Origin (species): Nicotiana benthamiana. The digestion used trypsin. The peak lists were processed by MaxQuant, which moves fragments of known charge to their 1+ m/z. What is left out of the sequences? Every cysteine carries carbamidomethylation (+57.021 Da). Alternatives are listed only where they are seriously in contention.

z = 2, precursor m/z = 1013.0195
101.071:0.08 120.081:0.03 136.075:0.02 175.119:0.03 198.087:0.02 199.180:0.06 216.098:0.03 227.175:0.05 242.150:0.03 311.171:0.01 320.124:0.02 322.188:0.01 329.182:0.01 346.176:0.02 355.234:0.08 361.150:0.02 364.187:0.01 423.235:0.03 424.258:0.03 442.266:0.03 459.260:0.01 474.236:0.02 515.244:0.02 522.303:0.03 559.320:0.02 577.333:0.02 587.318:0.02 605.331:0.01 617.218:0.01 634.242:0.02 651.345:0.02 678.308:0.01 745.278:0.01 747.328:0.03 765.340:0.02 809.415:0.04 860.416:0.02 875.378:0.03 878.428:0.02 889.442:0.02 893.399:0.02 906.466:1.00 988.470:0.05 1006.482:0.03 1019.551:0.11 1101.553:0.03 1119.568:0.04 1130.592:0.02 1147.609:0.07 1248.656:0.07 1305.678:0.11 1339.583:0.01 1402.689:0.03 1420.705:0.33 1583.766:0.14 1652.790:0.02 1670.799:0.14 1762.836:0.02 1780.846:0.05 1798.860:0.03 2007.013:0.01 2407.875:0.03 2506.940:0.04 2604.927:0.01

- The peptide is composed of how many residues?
  Number of residues: 18.

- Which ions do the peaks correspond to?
  175.119	y1
322.188	y2
423.235	y3
522.303	y4
651.345	y5
809.415	y7
906.466	y8
1019.551	y9
1147.609	y10
1248.656	y11
1305.678	y12
1420.705	y13
1583.766	y14
1670.799	y15
1798.860	y16
227.175	b2
355.234	b3
442.266	b4
605.331	b5
878.428	b8
1006.482	b9
1119.568	b10
889.442	y8-NH3
1130.592	y10-NH3
1402.689	y13-H2O
1652.790	y15-H2O
1780.846	y16-H2O
424.258	b4-H2O
587.318	b5-H2O
860.416	b8-H2O
988.470	b9-H2O
1101.553	b10-H2O
199.180	a2
577.333	a5
198.087	int(QS-H2O)
216.098	int(QS)
242.150	int(LQ)
311.171	int(LQS-H2O)
329.182	int(LQS)
101.071	immonium Q
120.081	immonium F
136.075	immonium Y

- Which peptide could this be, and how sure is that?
  1) ILQSYN(+0.98)GTQIPGTEVTFR (prob. 99%)

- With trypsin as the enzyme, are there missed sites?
  Zero.

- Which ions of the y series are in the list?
  y1, y2, y3, y4, y5, y7, y8, y9, y10, y11, y12, y13, y14, y15 and y16.

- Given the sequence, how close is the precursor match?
  That is an error of +1.5 ppm, since the calculated m/z is 1013.0180.

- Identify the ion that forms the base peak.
  You are looking at y8 at m/z 906.466, which corresponds to the last 8 residues (PGTEVTFR), charge 1+.